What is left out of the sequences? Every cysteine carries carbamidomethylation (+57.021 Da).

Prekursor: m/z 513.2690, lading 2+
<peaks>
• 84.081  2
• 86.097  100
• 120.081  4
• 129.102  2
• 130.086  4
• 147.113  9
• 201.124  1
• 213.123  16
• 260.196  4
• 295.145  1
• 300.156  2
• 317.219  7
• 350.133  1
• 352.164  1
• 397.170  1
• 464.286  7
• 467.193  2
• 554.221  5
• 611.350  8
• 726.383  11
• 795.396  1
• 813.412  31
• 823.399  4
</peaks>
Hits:
1. [+42.0106]-GLSDFFGIK (prob. 99%)
Modifications: acetylation on the N-terminus
Theoretical neutral mass: 1024.5229 Da
Error: +0.5 ppm
Share of listed intensity explained: 96%
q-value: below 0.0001
Observed mass: 1024.523 Da
Stretches of unproven order: G1-L2
Peak annotations: 84.081 (Imm-K-NH3) | 86.097 (Imm-L/I) | 120.081 (Imm-F) | 129.102 (y1-H2O) | 130.086 (y1-NH3) | 147.113 (y1) | 201.124 (internal-LS) | 213.123 (b2) | 260.196 (y2) | 295.145 (internal-FF) | 300.156 (b3) | 317.219 (y3) | 350.133 (internal-SDF) | 352.164 (internal-FFG) | 397.170 (b4-H2O) | 464.286 (y4) | 467.193 (internal-DFFG) | 611.350 (y5) | 726.383 (y6) | 795.396 (y7-H2O) | 813.412 (y7)

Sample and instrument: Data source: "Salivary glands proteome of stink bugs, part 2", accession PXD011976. The specimen is from Nezara viridula. Recorded for this sample: material: salivary glands; sex and stage: mature female; extract: soluble protein extract, trypsin digest. Protein cleavage by trypsin. MS/MS acquired on Q Exactive Plus.